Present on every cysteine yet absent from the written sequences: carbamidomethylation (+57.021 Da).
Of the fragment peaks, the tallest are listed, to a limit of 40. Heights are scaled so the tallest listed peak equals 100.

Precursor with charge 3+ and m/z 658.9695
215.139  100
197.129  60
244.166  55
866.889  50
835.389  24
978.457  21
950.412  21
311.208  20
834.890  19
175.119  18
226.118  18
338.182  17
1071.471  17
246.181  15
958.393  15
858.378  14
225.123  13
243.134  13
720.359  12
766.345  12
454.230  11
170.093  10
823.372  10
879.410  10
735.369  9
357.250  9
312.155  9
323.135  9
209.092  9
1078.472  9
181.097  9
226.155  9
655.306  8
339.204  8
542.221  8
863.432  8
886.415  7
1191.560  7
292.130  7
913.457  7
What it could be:
- EISNN(-17.03)DKLQDDSEM(+15.99)LPK	60%
- EISN(-17.03)NDKLQDDSEM(+15.99)LPK	10%
Localization is not certain.
Precursor neutral mass: 1973.887 Da
Interpreted peaks, taking the likeliest candidate: {"a2": 215.139, "b2-H2O": 225.123, "y2-H2O": 226.155, "b2": 243.134, "y2": 244.166, "b3-H2O": 312.155, "y3": 357.250, "N(-17.03)DKL internal": 454.230, "y6": 720.359, "y13^2+": 766.345, "y14^2+": 823.372, "y15-CH4SO^2+": 834.890, "y7": 835.389, "y15-NH3^2+": 858.378, "y15^2+": 866.889, "y8-CH4SO": 886.415, "y8": 950.412, "y9": 1078.472, "y10": 1191.560}

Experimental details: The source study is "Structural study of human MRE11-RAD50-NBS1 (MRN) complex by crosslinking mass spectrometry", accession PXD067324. The analysed material came from Homo sapiens. Digestion was done with trypsin. The instrument was Orbitrap Exploris 480. These are deconvoluted peaks, so an ion of higher charge, the precursor included, can appear at its 1+ m/z.